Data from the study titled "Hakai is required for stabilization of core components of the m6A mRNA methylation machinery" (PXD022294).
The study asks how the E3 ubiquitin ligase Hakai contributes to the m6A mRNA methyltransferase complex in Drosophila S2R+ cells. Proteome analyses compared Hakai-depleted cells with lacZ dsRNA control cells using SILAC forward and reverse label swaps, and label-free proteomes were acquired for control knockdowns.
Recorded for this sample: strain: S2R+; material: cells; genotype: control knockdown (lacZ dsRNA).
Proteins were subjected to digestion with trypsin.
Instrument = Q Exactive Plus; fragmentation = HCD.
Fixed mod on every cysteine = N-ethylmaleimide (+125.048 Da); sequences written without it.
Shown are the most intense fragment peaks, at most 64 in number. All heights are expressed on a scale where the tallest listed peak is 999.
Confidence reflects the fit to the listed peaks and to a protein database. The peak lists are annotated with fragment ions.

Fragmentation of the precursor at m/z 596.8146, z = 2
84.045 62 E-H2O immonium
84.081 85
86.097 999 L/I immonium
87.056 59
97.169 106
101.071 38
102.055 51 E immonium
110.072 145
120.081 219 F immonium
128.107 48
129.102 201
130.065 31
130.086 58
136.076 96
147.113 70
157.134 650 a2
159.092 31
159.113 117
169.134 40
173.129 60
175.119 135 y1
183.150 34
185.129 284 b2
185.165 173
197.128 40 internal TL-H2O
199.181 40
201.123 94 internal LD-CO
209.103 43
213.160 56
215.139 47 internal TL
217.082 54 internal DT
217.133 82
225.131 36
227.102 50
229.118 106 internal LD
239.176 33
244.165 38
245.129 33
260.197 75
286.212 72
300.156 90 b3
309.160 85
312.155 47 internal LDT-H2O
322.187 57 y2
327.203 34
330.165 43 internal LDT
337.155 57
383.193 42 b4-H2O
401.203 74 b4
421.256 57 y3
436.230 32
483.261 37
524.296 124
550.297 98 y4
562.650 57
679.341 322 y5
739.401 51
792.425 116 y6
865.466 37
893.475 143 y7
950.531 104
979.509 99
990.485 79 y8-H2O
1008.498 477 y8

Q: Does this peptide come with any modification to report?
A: Yes, as follows: deamidation on Q6.

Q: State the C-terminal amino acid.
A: R (arginine).

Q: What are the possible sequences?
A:
- ALDTLQ(+0.98)EVFR [secure, 99%]